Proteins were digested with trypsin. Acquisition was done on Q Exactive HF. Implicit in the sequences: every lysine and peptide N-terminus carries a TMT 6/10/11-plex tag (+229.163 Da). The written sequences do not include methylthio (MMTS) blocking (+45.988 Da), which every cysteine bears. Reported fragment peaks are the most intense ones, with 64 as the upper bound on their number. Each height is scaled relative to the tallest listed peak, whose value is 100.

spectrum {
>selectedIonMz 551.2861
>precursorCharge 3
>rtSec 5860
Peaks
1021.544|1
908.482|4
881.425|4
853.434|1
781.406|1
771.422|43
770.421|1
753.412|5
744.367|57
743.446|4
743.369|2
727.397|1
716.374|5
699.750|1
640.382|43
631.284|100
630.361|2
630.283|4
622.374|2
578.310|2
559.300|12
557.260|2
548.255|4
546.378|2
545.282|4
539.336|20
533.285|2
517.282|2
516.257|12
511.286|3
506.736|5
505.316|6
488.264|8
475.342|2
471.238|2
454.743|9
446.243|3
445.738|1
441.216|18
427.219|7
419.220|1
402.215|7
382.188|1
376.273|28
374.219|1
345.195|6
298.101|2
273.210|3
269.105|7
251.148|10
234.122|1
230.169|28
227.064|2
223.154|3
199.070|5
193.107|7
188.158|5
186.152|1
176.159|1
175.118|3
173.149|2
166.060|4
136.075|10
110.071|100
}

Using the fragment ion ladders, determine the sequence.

The neutral mass of the precursor (m/z 551.2861, 3+) is 1650.836 Da.

Here is the y series, read from the C-terminus and starting from water plus a proton (19.018):
y1 376.273: +357.255 = K(+229.16)
y2 539.336: +163.063 = Y
y3 640.382: +101.046 = T
y4 771.422: +131.040 = M
y5 908.482: +137.060 = H
Last y ion to MH+: 743.36 = residues not identified by this step

The b ions, taken from the N-terminus, build up from a proton (1.007):
b1 345.195: +344.188 = D with the terminal +229.16
b2 402.215: +57.020 = G
b3 516.257: +114.042 = N
b4 631.284: +115.027 = D
b5 744.367: +113.083 = L/I
b6 881.425: +137.058 = H

The match is DGNDLHMTYK (calculated mass 1650.844 Da). The ladders do not distinguish L from I.

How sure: confident
Labelled peaks: y1 376.273; y2 539.336; y3 640.382; y4 771.422; y5 908.482; y5²⁺ 454.743; y6²⁺ 511.286; b1 345.195; b2 402.215; b3 516.257; b4 631.284; b5 744.367; b6 881.425; b6²⁺ 441.216; b7²⁺ 506.736; b8²⁺ 557.260; y3-H2O 622.374; y4-H2O 753.412; y5-H2O²⁺ 445.738; b8-H2O²⁺ 548.255; b9-NH3²⁺ 630.283; a2 374.219; a3 488.264; a5 716.374; a6 853.434; p-H2O³⁺ 545.282; internal LH-CO 223.154; internal LH 251.148; internal HM 269.105; internal LHM 382.188; H immonium 110.071; Y immonium 136.075; cleaved tag 230.169